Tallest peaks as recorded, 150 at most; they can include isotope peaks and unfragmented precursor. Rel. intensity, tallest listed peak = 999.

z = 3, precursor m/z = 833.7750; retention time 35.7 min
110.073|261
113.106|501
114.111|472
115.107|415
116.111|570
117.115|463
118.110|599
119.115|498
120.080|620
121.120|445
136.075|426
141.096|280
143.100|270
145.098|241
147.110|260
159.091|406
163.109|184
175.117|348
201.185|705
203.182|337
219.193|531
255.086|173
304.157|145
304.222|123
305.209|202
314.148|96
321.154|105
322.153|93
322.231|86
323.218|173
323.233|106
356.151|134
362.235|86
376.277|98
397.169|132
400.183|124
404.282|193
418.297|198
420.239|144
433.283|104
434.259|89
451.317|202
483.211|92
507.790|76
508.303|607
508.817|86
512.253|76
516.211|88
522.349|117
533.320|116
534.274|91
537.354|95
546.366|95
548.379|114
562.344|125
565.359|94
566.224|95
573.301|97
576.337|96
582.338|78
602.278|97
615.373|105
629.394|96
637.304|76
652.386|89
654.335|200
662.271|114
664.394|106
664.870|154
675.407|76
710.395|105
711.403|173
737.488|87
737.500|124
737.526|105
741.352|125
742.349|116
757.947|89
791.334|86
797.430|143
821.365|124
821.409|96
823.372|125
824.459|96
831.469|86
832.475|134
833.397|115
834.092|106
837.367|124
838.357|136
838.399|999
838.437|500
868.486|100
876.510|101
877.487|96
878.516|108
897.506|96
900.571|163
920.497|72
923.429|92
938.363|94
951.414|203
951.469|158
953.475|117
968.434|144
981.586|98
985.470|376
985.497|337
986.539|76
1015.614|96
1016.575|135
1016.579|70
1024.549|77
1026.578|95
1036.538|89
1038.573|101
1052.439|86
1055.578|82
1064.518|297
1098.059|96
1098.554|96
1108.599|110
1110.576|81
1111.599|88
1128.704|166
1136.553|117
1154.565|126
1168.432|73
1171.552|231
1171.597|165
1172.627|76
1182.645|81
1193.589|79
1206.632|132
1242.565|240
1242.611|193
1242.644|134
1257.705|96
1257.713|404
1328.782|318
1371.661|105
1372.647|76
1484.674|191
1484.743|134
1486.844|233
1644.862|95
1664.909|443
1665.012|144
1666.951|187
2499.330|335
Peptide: [+304.2054]-K[+304.2054]YDLEAWFPSSQTYR
Confidence: 99%
Other possibilities: -
Modified residues: an iTRAQ 8-plex tag on the N-terminus and an iTRAQ 8-plex tag on K1; Elemental formula: C102[13C]14H171N27[15N]2O32; Calculated mass: 2498.3055 Da; Precursor error: -0.9 ppm; Explained intensity: 36%; Measured neutral mass: 2498.303 Da
Matched peaks:
reporter ion	113.106
reporter ion	114.111
reporter ion	115.107
reporter ion	116.111
reporter ion	117.115
reporter ion	118.110
reporter ion	119.115
reporter ion	121.120
Imm-Y	136.075
Imm-W	159.091
y1	175.117
y2-17	321.154
internal PSSQ	400.183
b3^2	508.303
y5-17	637.304
b1	737.526
y6	741.352
y6 13C	742.349
y7-17	821.365
b8^2	831.469
y7	838.399
b2	900.571
y8-17	968.434
y8	985.470
b3	1015.614
b4	1128.704
y9	1171.552
y10	1242.611
b5	1257.713
b6	1328.782
y12	1484.743
b8-17	1644.862

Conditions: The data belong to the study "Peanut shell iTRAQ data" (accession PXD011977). The sample was prepared from Arachis hypogaea. The sample: run type: fraction series; material: shell; extract: high-pH reversed-phase peptide fraction; itraq channels: mixed treatment conditions. The sample was digested using trypsin. The experiment used TripleTOF 5600 as its mass spectrometer.